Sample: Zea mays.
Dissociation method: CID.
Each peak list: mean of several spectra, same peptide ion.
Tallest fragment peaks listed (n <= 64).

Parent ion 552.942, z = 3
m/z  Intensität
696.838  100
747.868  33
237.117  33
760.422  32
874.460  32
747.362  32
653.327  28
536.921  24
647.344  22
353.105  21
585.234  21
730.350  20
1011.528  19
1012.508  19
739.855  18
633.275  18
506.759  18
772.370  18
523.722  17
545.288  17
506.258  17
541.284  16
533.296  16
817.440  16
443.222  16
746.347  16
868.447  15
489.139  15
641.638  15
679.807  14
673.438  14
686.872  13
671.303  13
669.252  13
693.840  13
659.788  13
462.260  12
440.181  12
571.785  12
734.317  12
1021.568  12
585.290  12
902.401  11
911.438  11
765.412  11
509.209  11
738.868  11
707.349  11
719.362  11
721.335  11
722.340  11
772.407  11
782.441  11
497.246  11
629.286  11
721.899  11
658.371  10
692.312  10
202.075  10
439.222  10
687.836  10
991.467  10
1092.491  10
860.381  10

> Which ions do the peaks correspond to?
462.26: y4, 533.30: y5 +A, 647.34: y6 +N, 760.42: y7 +I, 874.46: y8 +N, 1011.53: y9 +H, 506.26: y9^2, 653.33: y11^2 +FF, 696.84: y12^2 +S, 747.36: y13^2 +T, 497.25: y9-H2O^2, 687.84: y12-H2O^2, 738.87: y13-NH3^2, 440.18: b7-H2O^2, 633.28: b11-NH3^2, 237.12: a2, 506.76: y9^2+i, 747.87: y13^2+i

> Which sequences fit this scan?
YTSFFHNINASSLR
Estimated confidence: 0.99

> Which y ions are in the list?
y4, y5, y6, y7, y8, y9, y11, y12 and y13.

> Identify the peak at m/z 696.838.
The ion y12^2 accounts for m/z 696.838: the last 12 residues (SFFHNINASSLR), charge 2+.